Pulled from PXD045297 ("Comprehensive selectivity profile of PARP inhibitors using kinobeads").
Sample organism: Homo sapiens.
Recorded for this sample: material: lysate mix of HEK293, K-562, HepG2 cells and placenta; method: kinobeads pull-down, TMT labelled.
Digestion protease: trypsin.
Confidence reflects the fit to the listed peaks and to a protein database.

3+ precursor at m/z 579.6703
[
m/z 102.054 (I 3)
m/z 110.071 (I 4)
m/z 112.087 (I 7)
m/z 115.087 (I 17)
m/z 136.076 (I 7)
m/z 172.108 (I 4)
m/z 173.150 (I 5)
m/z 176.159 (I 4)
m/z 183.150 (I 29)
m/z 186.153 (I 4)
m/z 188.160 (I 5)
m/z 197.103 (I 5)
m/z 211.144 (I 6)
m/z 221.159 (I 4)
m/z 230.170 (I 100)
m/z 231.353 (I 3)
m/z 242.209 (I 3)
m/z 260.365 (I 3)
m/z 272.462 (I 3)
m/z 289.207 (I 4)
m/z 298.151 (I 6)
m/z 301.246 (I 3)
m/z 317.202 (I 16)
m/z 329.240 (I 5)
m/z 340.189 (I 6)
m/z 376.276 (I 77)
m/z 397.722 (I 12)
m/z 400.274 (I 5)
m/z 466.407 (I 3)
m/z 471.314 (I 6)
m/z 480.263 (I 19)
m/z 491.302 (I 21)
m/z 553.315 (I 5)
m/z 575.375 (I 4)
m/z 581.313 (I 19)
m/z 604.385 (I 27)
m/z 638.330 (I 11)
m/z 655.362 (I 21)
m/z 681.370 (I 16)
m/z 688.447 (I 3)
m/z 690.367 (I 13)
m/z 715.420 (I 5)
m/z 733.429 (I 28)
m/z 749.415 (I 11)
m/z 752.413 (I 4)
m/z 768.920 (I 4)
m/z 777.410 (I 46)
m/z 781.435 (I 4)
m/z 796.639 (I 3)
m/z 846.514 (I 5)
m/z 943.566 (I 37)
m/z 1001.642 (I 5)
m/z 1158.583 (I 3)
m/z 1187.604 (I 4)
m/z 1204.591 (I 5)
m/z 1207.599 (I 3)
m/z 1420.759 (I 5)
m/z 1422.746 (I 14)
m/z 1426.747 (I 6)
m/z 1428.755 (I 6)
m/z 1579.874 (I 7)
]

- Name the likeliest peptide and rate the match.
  {"(tmt)-SYTGRPIELDK(tmt)": "almost certain"}

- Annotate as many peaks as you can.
  102.054 Imm-E; 112.087 Imm-R-NH3; 136.076 Imm-Y; 183.150 int(PI-CO); 211.144 int(PI); 230.170 intact tag; 289.207 a1; 317.202 b1; 340.189 int(PIE); 376.276 y1; 397.722 b5++; 480.263 b2; 491.302 y2; 553.315 a3; 581.313 b3; 604.385 y3; 638.330 b4; 681.370 b10++; 715.420 y4-H2O; 733.429 y4; 777.410 b5-NH3; 846.514 y5; 943.566 y6